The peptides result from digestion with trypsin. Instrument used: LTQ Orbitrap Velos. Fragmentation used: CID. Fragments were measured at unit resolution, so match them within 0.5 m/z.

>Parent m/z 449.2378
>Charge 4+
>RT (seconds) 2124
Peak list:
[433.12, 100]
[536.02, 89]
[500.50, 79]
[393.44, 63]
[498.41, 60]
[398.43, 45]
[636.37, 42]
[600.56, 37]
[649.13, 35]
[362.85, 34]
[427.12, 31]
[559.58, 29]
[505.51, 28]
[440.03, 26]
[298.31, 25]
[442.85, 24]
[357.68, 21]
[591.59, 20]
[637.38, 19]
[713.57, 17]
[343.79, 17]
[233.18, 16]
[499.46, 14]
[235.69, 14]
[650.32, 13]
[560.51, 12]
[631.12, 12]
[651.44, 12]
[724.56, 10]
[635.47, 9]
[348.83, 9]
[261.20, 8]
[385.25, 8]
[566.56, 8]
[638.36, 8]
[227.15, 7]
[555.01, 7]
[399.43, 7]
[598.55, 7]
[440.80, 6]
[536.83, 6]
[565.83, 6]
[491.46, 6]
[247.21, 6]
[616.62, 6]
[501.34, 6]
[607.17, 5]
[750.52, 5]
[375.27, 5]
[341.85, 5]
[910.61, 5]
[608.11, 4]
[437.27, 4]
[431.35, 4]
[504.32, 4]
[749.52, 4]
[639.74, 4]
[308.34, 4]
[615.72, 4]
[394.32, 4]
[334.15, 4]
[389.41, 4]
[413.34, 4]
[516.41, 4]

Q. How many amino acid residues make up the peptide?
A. Peptide length = 16 residues.

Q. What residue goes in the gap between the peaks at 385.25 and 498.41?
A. The residue matching the gap of 113.16 is leucine or isoleucine (L/I), residue mass 113.08.

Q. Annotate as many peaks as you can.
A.
| m/z | ion |
|---|---|
| 298.31 | b5++ |
| 343.79 | y6++ |
| 357.68 | y10+++ |
| 362.85 | b6++ |
| 385.25 | b3+ |
| 393.44 | y7++ |
| 398.43 | b7++ |
| 433.12 | y12+++ |
| 442.85 | y8++ |
| 498.41 | b4+ |
| 499.46 | b4+ M+1 |
| 500.50 | y9++ |
| 505.51 | b9++ |
| 516.41 | y4+ |
| 536.02 | y10++ |
| 600.56 | y11++ |
| 631.12 | b12-H2O++ |
| 649.13 | y12++ |
| 713.57 | b13++ |
| 724.56 | b6+ |
| 910.61 | b8+ |

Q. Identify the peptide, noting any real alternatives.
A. LRDIPEADVVAVM[Oxidation]GHR
Certainty: firm, 99%

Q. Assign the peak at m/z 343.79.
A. That peak, m/z 343.79, is y6++: the last 6 residues (AVMGHR), charge 2+.

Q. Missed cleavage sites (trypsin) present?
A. Yes; the enzyme missed 1, after R2.

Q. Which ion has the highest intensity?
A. At m/z 433.12 the ion is y12+++, which denotes the last 12 residues (PEADVVAVMGHR), charge 3+.